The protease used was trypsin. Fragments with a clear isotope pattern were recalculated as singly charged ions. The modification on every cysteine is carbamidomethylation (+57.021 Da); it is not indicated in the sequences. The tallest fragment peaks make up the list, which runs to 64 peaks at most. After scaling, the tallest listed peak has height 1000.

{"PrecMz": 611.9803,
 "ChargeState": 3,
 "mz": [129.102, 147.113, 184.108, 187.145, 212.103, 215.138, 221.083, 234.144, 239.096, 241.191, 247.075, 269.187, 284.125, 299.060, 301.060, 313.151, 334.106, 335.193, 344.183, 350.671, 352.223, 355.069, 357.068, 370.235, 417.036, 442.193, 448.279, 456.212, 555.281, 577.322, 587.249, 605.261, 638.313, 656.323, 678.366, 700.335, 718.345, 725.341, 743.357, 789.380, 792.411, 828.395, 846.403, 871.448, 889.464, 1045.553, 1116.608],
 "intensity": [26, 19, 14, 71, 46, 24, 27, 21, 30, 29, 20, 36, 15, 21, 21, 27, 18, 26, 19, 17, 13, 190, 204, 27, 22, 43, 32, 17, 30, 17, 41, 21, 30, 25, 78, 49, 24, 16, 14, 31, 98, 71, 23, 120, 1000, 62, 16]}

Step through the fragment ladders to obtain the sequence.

The precursor at m/z 611.9803, charge 3+, has a neutral mass of 1832.919 Da.

The y series is read from the C-terminus and starts from water plus a proton (19.018):
y1 147.113: +128.095 = K
y2 234.144: +87.031 = S
y3 335.193: +101.049 = T
y4 448.279: +113.086 = L/I
y5 577.322: +129.043 = E
y6 678.366: +101.044 = T
y7 792.411: +114.045 = N
y8 889.464: +97.053 = P
y(n) 1045.553: +156.089 = perhaps R, or G + V (order unknown)
From the final y ion to the full peptide (MH+): 788.37 = a gap that this step does not resolve

From the N-terminus, the b series, with one proton (1.007) as its origin:
b2 247.075: +246.068 = perhaps D + M (order unknown)
b3 334.106: +87.031 = S
b(n) 605.261: +271.155 = a gap that this step does not resolve
b(n) 718.345: +113.084 = L/I
b(n) 789.380: +71.035 = A
b(n) 846.403: +57.023 = G

Joining the ladders at b 846.403 and y 889.464: 99.07 = V

Sequence with mass gaps: {246.068}S{271.155}LAGVPNTELTSK. Each L may be isoleucine.

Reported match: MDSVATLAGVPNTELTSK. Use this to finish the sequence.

246.068 Da is MD, whose residues add up to 246.067.
271.155 Da is VAT, whose residues add up to 271.153.
Whole peptide: calculated 1832.919 Da, measured 1832.919.

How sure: 0.99
Peak annotations:
147.113 → y(1)
234.144 → y(2)
335.193 → y(3)
448.279 → y(4)
577.322 → y(5)
678.366 → y(6)
792.411 → y(7)
889.464 → y(8)
1045.553 → y(10)
247.075 → b(2)
334.106 → b(3)
605.261 → b(6)
718.345 → b(7)
789.380 → b(8)
846.403 → b(9)
129.102 → y(1)-H2O
871.448 → y(8)-H2O
587.249 → b(6)-H2O
700.335 → b(7)-H2O
828.395 → b(9)-H2O
184.108 → int(PN-CO)
187.145 → int(TL-CO)
212.103 → int(PN)
215.138 → int(TL)
313.151 → int(PNT)
344.183 → int(TEL)
442.193 → int(PNTE)
555.281 → int(PNTEL)
656.323 → int(PNTELT)